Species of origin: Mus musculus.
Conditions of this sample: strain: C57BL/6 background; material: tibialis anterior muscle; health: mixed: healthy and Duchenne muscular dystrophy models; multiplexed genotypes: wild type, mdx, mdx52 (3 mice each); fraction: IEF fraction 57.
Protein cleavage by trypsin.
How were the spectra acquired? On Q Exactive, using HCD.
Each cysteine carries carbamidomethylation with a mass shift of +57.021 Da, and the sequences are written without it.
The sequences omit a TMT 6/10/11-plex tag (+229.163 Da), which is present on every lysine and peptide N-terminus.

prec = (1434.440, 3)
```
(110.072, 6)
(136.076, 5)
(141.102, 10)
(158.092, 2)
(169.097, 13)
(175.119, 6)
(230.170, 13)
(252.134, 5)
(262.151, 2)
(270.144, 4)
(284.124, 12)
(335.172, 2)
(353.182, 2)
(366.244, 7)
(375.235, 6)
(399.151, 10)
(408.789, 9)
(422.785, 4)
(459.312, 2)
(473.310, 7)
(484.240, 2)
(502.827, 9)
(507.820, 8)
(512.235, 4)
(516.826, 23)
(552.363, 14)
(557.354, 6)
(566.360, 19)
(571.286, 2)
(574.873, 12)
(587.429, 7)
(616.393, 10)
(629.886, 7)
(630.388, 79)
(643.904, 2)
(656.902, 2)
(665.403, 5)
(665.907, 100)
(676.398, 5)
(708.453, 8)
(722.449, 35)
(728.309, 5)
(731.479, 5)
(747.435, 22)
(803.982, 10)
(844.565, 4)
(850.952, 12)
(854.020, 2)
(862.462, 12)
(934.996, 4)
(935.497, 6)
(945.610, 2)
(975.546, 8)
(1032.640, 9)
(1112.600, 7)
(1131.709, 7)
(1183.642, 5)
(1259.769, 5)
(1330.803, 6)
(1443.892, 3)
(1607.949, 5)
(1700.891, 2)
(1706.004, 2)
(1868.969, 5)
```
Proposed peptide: KGSITSVQAIYVPADDLTDPAPATTFAHLDATTVLSR (prob. 0.99)
Mods: only the fixed ones; Calculated monoisotopic mass: 4300.2997 Da; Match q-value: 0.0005; Taxon: Mus musculus; Order taken from the database: G2-S3, V12-D19, P20-A21, P22-F26, T32-V34
Peak labels: 110.07 [H immonium]; 136.08 [Y immonium]; 141.10 [int PA-CO]; 158.09 [y1-NH3]; 169.10 [int PA]; 175.12 [y1]; 230.17 [intact tag]; 252.13 [int PAT-H2O]; 262.15 [y2]; 270.14 [int PAT]; 284.12 [int PAD]; 366.24 [b3++]; 375.24 [y3]; 399.15 [int PADD]; 422.79 [b4++]; 473.31 [b5++]; 507.82 [b6-H2O++]; 512.24 [int PADDL]; 516.83 [b6++]; 557.35 [b7-H2O++]; 566.36 [b7++]; 587.43 [b1]; 630.39 [b8++]; 656.90 [b9-H2O++]; 665.91 [b9++]; 676.40 [y6]; 722.45 [b10++]; 731.48 [b3]; 747.44 [y7]; 803.98 [b11++]; 844.57 [b4]; 850.95 [y16++]; 862.46 [y8]; 935.00 [y18++]; 935.50 [y18++ isotope]; 945.61 [b5]; 975.55 [y9]; 1032.64 [b6]; 1112.60 [y10]; 1131.71 [b7]; 1183.64 [y11]; 1259.77 [b8]; 1330.80 [b9]; 1443.89 [b10]; 1700.89 [y16]; 1868.97 [y18]